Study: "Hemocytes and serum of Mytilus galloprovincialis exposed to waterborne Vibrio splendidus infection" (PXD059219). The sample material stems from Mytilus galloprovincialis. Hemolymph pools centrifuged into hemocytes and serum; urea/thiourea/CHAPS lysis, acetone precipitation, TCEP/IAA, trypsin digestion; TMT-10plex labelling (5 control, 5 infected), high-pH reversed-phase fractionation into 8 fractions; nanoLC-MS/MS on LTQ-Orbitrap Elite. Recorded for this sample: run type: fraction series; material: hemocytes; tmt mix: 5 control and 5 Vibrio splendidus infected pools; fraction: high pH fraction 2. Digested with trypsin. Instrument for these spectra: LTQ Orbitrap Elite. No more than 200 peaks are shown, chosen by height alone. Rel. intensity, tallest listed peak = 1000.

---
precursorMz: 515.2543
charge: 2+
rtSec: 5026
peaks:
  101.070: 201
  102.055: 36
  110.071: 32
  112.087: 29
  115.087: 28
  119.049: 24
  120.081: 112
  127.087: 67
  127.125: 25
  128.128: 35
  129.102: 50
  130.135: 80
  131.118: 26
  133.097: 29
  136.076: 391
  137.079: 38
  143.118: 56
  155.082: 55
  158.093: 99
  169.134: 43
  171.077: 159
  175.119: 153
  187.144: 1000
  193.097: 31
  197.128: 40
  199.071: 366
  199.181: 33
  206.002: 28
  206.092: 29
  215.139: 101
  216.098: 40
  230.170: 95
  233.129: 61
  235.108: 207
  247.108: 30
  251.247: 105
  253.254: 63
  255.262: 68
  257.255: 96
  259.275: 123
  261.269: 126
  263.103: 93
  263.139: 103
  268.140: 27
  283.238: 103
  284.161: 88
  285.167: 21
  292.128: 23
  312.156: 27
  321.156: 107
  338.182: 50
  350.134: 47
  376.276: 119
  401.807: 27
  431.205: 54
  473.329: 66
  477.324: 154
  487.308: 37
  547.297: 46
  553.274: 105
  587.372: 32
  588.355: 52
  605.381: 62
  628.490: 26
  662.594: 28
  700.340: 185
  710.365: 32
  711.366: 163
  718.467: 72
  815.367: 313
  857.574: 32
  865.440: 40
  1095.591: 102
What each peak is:
  101.070 immonium Q
  112.087 immonium R-NH3
  120.081 immonium F
  136.076 immonium Y
  137.079 immonium Y+i
  158.093 y1-NH3
  175.119 y1
  187.144 a2
  197.128 b2-H2O
  215.139 b2
  312.156 b3-H2O
  321.156 y2-NH3
  338.182 y2
  350.134 DFS internal
  553.274 y4
  700.340 y5
  815.367 y6
Putative IDs:
* TIDFSQYR (secure)
Chemical formula: C46H68N12O15
Calculated monoisotopic mass: 1028.4927 Da
Precursor mass error: +1.3 ppm
Share of listed intensity explained: 44%
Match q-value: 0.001
From protein: Glutathione peroxidase (MGAL_10B089564, A0A8B6FFK4)
Position in protein: 53-60
Order taken from the database: T1-I2, S5-Q6